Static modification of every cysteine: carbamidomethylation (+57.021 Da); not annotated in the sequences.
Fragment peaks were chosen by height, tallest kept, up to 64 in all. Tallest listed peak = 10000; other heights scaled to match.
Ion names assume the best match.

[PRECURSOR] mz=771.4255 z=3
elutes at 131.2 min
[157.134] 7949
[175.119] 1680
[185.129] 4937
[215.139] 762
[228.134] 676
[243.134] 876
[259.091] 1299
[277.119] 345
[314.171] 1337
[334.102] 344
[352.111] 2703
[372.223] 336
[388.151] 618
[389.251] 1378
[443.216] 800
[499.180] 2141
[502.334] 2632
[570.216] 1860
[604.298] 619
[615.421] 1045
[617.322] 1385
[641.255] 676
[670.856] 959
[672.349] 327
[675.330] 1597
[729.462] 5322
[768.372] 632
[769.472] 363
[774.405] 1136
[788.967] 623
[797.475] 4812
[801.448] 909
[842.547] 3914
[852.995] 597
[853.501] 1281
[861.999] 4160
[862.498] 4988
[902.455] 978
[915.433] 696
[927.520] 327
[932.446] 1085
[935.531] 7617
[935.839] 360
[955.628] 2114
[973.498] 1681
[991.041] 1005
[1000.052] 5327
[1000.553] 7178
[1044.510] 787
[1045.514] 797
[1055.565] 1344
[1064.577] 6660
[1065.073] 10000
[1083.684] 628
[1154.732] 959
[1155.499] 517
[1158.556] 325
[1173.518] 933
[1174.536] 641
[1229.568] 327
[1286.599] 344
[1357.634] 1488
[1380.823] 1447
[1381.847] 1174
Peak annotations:
- 1065.073: y18 2+ isotope
- 157.134: a2
- 935.531: y16 2+
- 1000.553: y17 2+ isotope
- 1064.577: y18 2+
- 1000.052: y17 2+
- 729.462: y6
- 862.498: y15 2+ isotope
- 185.129: b2
- 797.475: y14 2+
- 861.999: y15 2+
- 842.547: y7
- 502.334: y4
- 955.628: y8
- 175.119: y1
- 1357.634: b12
- 1380.823: y12
- 389.251: y3
- 1055.565: y18-H2O 2+
- 314.171: b3
- 259.091: internal EE
- 932.446: b8
- 615.421: y5
- 991.041: y17-H2O 2+
- 1154.732: y10
- 243.134: internal LE
- 443.216: b4
- 215.139: internal LT
- 915.433: b8-NH3
- 228.134: internal LN
- 1083.684: y9
- 788.967: y14-NH3 2+
- 852.995: y15-H2O 2+
- 277.119: internal EF
- 372.223: y3-NH3
- 1229.568: b11
- 1158.556: b10
Peptide matches:
1) ALEEFEGRPEAQILNILTLR - firm
Backbone bonds with an ion: 15 of 19; Taxon: Bdellovibrio bacteriovorus; Neutral mass: 2311.255 Da

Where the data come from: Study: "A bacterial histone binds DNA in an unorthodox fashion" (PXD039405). Experimental condition: organism: Bdellovibrio bacteriovorus; material: cells; extract: whole cell extract; method: Q Exactive, HCD, 120 min gradient. The proteins were cleaved with trypsin. Fragmentation mode: HCD.